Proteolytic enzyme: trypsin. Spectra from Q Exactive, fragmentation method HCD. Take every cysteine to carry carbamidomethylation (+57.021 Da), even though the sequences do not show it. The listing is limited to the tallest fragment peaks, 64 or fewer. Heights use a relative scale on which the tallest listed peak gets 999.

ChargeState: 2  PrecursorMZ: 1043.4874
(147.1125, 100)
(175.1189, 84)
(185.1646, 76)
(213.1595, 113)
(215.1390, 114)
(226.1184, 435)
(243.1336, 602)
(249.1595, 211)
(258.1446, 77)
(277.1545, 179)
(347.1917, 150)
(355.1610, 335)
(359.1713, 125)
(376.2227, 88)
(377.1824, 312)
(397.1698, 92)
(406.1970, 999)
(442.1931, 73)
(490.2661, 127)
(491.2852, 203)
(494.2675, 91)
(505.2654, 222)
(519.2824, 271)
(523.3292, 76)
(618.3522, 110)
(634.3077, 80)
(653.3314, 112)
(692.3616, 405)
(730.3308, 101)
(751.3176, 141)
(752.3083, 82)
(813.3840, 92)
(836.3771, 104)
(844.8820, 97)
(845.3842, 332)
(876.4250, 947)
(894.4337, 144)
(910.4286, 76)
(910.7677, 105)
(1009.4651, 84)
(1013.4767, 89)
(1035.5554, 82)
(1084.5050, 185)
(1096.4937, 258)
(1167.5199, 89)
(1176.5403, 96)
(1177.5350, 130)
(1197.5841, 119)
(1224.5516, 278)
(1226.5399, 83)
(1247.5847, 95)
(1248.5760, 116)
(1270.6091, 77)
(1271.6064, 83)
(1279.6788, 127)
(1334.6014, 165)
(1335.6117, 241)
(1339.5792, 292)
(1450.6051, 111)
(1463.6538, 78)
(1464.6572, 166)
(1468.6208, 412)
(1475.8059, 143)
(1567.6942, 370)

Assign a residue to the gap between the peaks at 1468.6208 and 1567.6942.
The spacing of 99.0734 matches valine (V), whose residue mass is 99.0684.

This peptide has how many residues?
Residues: 18.

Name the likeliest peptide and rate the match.
  IEYIVEDGASDW(+15.99)PTFAEK	90%

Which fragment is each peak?
147.1125 y1
185.1646 int IV-CO
213.1595 int IV
215.1390 a2
243.1336 b2
249.1595 int YI-CO
258.1446 y2-H2O
277.1545 int YI
347.1917 y3
376.2227 int YIV
406.1970 b3
491.2852 a4
505.2654 int EYIV
519.2824 b4
618.3522 b5
692.3616 y6
876.4250 y7-H2O
894.4337 y7
1009.4651 y8
1096.4937 y9
1224.5516 y11
1339.5792 y12
1450.6051 y13-H2O
1468.6208 y13
1567.6942 y14